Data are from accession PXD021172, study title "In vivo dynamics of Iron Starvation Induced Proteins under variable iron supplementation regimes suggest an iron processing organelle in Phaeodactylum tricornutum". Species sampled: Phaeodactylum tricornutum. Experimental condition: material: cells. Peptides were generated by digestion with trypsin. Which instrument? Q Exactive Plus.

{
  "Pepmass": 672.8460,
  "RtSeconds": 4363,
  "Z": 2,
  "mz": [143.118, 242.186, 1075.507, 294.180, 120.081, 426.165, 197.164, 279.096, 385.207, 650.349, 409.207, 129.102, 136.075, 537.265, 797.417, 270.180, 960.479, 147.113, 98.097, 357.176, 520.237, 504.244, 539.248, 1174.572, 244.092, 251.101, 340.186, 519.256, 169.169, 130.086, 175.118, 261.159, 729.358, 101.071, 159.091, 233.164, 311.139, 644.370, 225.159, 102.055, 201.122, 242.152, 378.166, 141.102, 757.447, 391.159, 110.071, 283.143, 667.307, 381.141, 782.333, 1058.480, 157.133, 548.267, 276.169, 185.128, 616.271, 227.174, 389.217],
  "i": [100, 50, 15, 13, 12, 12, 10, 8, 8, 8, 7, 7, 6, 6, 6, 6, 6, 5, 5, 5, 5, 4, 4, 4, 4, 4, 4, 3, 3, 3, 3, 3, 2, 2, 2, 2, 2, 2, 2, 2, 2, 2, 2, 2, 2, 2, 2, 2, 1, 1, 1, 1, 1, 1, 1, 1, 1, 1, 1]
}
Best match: (+57.02)-LVDYFLQDFK [85%] or other [15%]
Modified residues: carbamidomethylation on the N-terminus
Molecular formula: C65H93N13O18
Error: +1.0 ppm
Explained intensity: 87%
Cleavages seen: 9 of 9
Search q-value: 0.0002
Protein: Protein heat shock protein Hsp70 (HSP70A, B7FQ84)
Residues: 238-247
Protein's organism: Phaeodactylum tricornutum
Observed mass: 1343.677 Da
Stretches of unproven order: none
Matched peaks: 101.071 Imm-Q, 120.081 Imm-F, 129.102 y1-H2O, 130.086 y1-NH3, 136.075 Imm-Y, 143.118 a1, 147.113 y1, 233.164 internal FL-CO, 242.152 internal LQ, 242.186 a2, 244.092 internal QD, 251.101 internal DY-CO, 261.159 internal FL, 270.180 b2, 276.169 y2-H2O, 279.096 internal DY, 283.143 internal YF-CO, 294.180 y2, 311.139 internal YF, 357.176 internal LQD, 378.166 internal VDY, 385.207 b3, 389.217 internal FLQ, 391.159 internal QDF, 409.207 y3, 426.165 internal DYF, 504.244 internal FLQD, 519.256 y4-H2O, 520.237 y4-NH3, 537.265 y4, 539.248 internal DYFL, 548.267 b4, 650.349 y5, 797.417 y6, 960.479 y7, 1058.480 y8-NH3, 1075.507 y8, 1174.572 y9